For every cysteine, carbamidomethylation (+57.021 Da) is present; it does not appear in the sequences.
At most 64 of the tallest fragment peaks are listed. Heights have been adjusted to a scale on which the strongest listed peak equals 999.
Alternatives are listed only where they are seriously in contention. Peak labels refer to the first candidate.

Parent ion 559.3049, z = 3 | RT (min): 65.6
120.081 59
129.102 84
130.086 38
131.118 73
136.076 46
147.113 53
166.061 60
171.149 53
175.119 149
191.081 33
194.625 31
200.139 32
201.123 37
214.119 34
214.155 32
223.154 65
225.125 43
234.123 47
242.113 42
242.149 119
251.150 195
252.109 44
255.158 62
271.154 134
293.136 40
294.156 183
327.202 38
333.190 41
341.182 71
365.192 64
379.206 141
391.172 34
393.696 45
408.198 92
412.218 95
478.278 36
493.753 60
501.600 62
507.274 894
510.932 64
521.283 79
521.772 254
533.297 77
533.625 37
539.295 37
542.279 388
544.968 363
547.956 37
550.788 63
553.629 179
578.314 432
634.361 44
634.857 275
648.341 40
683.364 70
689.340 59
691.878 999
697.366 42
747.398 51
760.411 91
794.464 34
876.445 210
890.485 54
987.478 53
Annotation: 129.102 a1; 175.119 y1; 194.625 y3^2; 252.109 int. HN; 294.156 b2; 365.192 int. HNI; 379.206 y8^2; 391.172 b3-17; 408.198 b3; 478.278 int. HNIL; 507.274 y15^3; 521.283 b4; 521.772 y11^2; 553.629 precursor-17^3; 578.314 y12^2; 634.361 b5; 634.857 y13^2; 683.364 y14-17^2; 691.878 y14^2; 760.411 y15^2
Best match: [Carbamyl]-LHNILGVETGGPGGRR 0.99
PTMs: carbamylation on the N-terminus; Formula: C70H118N26O22; Calculated monoisotopic mass: 1674.8914 Da; Precursor mass error: +0.9 ppm; Intensity explained: 56%; Bond coverage: 8 of 15; Species: Homo sapiens; Order taken from the database: G6-E8, T9-G13, G14-R15

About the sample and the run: Sample species: Homo sapiens. Sample conditions: strain: U2OS; treatment: untreated; time: 0 h; extract: His10-SUMO-2 conjugate purification (denaturing). Protease for the digest: trypsin. Fragmentation method: HCD.